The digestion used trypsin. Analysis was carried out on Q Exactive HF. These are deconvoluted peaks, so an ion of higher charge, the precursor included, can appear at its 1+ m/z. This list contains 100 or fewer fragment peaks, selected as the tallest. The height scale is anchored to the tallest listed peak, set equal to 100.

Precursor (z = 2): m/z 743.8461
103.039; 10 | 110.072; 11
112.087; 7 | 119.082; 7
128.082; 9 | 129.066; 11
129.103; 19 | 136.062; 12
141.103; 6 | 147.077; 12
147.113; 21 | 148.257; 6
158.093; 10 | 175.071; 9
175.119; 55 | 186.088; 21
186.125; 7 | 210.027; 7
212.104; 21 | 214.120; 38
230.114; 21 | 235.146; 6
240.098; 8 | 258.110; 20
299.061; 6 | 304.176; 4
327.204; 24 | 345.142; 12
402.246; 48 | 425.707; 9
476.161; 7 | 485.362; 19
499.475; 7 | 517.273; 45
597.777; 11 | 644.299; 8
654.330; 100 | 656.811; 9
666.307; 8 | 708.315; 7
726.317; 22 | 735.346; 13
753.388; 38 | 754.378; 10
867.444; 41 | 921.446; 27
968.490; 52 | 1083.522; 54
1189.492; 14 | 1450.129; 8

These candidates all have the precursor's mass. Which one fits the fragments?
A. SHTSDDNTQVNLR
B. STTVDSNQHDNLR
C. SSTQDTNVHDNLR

Answer: C (SSTQDTNVHDNLR).

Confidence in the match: very high, 99%
Marked peaks: imm(H) = 110.07, imm(R-NH3) = 112.09, a(2) = 147.08, y(1)-NH3 = 158.09, b(2) = 175.07, y(1) = 175.12, int. NV-CO = 186.13, int. TQ-H2O = 212.10, int. NV = 214.12, int. TQ = 230.11, b(3)-H2O = 258.11, int. TQD = 345.14, y(3) = 402.25, y(7)-NH3^2 = 425.71, y(4) = 517.27, y(10)-NH3^2 = 597.78, y(5) = 654.33, y(11)^2 = 656.81, y(7) = 867.44, y(8) = 968.49, y(9) = 1083.52